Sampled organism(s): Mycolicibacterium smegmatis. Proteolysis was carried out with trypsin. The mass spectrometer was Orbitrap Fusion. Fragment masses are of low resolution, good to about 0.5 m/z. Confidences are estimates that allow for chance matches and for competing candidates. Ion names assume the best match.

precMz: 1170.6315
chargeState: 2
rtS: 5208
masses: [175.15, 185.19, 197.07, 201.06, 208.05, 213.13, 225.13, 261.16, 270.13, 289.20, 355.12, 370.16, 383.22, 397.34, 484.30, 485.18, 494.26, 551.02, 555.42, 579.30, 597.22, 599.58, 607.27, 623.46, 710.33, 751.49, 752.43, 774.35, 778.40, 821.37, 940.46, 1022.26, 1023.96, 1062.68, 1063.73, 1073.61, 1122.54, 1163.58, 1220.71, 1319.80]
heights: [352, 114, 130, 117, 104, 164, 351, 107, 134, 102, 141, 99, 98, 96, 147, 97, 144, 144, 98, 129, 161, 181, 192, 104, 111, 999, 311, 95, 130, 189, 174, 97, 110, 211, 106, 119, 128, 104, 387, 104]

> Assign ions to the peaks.
175.15 = y1 +R; 484.30 = y4 +PVI; 555.42 = y5 +A; 751.49 = y7 +PV; 1062.68 = y10 +PVD; 1163.58 = y11 +T; 1220.71 = y12 +G; 1319.80 = y13 +V; 225.13 = b2 +SH; 494.26 = b5 +PDG; 607.27 = b6 +I; 821.37 = b8 +VD; 270.13 = y2-H2O; 370.16 = y3-NH3; 208.05 = b2-NH3; 197.07 = a2; 579.30 = a6; 752.43 = y7 iso1; 1063.73 = y10 iso1

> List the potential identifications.
SHPDGIVDLSVGTPVDPVAPVIR
Assignment confidence: 99%

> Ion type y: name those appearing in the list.
y1, y4, y5, y7, y10, y11, y12 and y13.

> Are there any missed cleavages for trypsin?
None were missed.